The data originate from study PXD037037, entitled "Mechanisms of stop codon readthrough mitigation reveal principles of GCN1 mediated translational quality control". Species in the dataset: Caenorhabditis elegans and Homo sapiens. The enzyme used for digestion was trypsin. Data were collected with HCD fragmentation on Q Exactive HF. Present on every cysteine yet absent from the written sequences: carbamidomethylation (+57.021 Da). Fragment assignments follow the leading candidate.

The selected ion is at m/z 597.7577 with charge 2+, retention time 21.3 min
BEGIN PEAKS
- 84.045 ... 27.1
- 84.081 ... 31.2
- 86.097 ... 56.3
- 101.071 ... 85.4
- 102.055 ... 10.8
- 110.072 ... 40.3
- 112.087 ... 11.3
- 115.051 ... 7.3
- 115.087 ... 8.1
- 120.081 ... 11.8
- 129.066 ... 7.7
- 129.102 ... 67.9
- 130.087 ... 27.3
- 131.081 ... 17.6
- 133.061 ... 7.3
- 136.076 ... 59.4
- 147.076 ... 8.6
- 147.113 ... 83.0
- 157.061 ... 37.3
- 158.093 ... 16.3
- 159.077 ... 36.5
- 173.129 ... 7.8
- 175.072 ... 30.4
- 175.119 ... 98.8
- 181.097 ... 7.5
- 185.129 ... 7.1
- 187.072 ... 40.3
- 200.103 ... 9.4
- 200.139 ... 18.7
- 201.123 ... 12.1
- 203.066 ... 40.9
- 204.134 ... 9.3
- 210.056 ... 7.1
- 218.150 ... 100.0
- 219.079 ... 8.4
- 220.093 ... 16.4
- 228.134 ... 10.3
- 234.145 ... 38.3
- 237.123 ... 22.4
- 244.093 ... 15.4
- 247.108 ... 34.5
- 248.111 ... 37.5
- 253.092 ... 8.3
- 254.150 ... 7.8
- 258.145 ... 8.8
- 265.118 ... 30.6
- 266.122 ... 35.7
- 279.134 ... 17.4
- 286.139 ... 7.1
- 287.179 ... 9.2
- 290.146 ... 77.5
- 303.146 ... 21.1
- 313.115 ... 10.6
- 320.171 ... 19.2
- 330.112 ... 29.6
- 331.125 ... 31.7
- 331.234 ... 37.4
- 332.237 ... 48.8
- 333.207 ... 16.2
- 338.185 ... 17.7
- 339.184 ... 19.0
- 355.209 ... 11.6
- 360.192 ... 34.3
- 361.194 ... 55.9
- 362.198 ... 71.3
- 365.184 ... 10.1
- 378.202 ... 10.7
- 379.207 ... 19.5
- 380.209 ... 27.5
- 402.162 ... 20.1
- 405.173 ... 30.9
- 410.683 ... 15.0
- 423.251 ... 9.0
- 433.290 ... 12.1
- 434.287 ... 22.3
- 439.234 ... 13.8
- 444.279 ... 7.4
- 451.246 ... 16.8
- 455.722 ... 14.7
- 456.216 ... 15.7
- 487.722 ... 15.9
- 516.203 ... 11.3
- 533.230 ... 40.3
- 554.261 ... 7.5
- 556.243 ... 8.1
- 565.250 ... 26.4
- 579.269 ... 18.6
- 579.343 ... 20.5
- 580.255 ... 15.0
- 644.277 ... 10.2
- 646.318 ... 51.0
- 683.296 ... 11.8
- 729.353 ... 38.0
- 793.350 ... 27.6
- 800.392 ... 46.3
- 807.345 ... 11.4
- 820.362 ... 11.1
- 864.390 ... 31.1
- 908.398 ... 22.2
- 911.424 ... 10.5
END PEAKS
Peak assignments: y1 at 175.119, y2 at 290.146, y3 at 405.173, y4 at 533.230, y5 at 646.318, y6 at 793.350, y7 at 864.390, b2 at 203.066, b3 at 331.125, b4 at 402.162, y1-NH3 at 158.093, y4-NH3 at 516.203, y6-CH4SO at 729.353, y7-CH4SO at 800.392, y8-H2O(2+) at 487.722, b3-H2O at 313.115, b6-H2O at 644.277, a2 at 175.072, Q-NH3 immonium at 84.045, L/I immonium at 86.097, Q immonium at 101.071, R-NH3 immonium at 112.087
Leading candidate: SDQAM(+15.99)LQDDR (0.99)
Modifications: oxidation on M5
Molecular formula: C45H75N15O21S
Precursor error: +2.2 ppm
Matched intensity: 32%
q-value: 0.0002
Protein: Myosin-11 (nmy-1, Q20641)
Position in protein: 374-383
Protein's organism: Caenorhabditis elegans
Precursor neutral mass: 1193.501 Da
Order not shown by the fragments: S1-D2